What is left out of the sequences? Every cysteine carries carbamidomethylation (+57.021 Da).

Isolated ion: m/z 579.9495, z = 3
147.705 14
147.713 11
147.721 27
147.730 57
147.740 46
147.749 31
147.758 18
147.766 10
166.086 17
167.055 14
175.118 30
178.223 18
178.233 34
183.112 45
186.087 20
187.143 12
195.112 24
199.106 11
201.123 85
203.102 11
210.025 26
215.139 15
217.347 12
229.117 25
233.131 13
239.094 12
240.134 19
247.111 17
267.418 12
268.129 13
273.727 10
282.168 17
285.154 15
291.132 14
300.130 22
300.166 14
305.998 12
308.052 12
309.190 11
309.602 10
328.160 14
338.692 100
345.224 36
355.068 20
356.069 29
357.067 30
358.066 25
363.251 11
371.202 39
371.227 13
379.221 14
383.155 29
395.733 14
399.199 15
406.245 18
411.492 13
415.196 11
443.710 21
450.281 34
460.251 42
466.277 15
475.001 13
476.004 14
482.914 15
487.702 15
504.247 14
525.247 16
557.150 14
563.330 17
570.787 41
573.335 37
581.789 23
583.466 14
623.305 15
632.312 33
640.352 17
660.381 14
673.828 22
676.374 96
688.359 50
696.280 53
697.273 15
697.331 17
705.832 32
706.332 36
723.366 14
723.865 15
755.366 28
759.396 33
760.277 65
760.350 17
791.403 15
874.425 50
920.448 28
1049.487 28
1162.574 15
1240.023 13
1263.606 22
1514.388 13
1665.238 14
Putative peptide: EVVM(ox)TLEEDPEFRK (0.99)
Elemental formula: C75H120N18O27S | Theoretical neutral mass: 1736.8291 Da | Backbone bonds with an ion: 9 of 13 | Neutral mass: 1736.827 Da
Annotated peaks:
y3 +FRK	450.281
y5 +PE	676.374
y5^2	338.692
y6 +D	791.403
y7 +E	920.448
y8 +E	1049.487
y8^2	525.247
y9 +L	1162.574
y9^2	581.789
y10 +T	1263.606
y10^2	632.312
y11^2 +M(ox)	705.832
y12^2 +V	755.366
b2 +EV	229.117
y10-18^2	623.305
y11-64^2	673.828
y12-64^2	723.366
a2	201.123
y11^2 M+1	706.332
y12-64^2 M+1	723.865

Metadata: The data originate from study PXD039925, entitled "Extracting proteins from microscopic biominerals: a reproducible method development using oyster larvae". The sample material stems from Magallana hongkongensis. The sample: material: larval shell; time: larva. Proteins were subjected to digestion with trypsin. Instrument: Orbitrap Fusion Lumos; fragmentation: HCD.